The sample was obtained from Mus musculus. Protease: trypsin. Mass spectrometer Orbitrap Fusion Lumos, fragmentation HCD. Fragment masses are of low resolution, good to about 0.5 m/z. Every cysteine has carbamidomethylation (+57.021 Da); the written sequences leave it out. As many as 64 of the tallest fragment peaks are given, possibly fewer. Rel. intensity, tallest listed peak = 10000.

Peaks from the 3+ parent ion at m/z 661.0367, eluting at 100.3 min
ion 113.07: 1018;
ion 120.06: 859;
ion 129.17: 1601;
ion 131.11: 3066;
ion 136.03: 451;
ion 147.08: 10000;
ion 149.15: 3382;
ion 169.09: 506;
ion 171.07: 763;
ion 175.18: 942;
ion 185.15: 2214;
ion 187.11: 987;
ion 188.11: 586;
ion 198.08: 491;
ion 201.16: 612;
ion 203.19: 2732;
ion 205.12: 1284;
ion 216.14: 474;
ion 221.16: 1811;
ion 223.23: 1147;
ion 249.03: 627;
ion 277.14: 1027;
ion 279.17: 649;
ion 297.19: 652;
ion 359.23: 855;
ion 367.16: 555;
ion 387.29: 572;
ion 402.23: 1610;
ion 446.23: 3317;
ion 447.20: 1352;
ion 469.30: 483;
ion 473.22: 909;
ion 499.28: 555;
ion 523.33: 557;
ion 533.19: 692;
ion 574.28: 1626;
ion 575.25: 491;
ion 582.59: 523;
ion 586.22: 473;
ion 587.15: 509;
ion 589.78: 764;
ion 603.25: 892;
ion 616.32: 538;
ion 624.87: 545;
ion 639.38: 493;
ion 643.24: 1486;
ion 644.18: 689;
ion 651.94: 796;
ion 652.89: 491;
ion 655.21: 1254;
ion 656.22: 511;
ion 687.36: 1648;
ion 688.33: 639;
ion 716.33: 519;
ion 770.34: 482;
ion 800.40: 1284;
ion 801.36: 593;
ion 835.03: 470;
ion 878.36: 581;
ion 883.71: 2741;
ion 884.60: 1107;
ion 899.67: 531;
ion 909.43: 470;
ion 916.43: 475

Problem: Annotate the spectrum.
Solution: 147.08 = y(1); 883.71 = y(18)²⁺; 221.16 = b(5)²⁺; 687.36 = y(7); 574.28 = y(6); 402.23 = y(4); 800.40 = y(8); 187.11 = y(2)-NH3; 473.22 = y(5); 688.33 = y(7) isotope; 801.36 = y(8) isotope; 367.16 = b(4)-NH3; 575.25 = y(6) isotope; 198.08 = b(2)-H2O; 216.14 = b(2); 835.03 = y(17)²⁺

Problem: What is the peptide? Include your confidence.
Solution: QSPAGVDKAVEVLLTAPTGK
Estimated confidence: high, 99%

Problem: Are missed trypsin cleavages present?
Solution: Total missed: 1 (after K8).